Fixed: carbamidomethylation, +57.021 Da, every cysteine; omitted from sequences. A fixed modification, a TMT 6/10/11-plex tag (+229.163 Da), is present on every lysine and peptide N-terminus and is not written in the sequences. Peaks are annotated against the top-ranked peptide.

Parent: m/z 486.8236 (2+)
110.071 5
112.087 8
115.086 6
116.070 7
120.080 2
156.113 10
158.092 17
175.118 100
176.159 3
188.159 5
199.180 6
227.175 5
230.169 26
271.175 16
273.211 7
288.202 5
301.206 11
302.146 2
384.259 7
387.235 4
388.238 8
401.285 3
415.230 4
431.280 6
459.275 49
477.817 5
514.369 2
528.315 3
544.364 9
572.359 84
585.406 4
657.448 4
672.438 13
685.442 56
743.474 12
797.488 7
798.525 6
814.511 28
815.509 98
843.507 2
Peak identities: {"immonium R-NH3": 112.09, "y1-NH3": 158.09, "y1": 175.12, "internal IL-CO": 199.18, "internal IL": 227.18, "cleaved tag": 230.17, "y2-NH3": 271.18, "a1": 273.21, "y2": 288.20, "b1": 301.21, "y3-NH3": 384.26, "b2": 388.24, "y3": 401.29, "a3": 431.28, "b3": 459.28, "p-H2O 2+": 477.82, "y4": 514.37, "a4": 544.36, "b4": 572.36, "y5": 585.41, "a5": 657.45, "y6": 672.44, "b5": 685.44, "b6": 798.53}
Rank 1: ASAILLR
Confidence in the match: 99%
Modified residues: only the fixed ones
Elemental formula: C41[13C]4H82N11[15N]O11
Calculated mass: 971.6331 Da
Error: -0.4 ppm
Share of listed intensity explained: 70%
Bonds covered: 6 of 6
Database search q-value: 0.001
Protein: Uncharacterized protein (NEMVEDRAFT_v1g78945, A7RES5)
Organism: Nematostella vectensis
Residues the ladder does not order: none

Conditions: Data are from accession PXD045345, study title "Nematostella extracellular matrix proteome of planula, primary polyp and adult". Source organism: Nematostella vectensis. Recorded for this sample: material: decellularized mesoglea (extracellular matrix). Peptides were generated by digestion with trypsin. These spectra were measured on Q Exactive.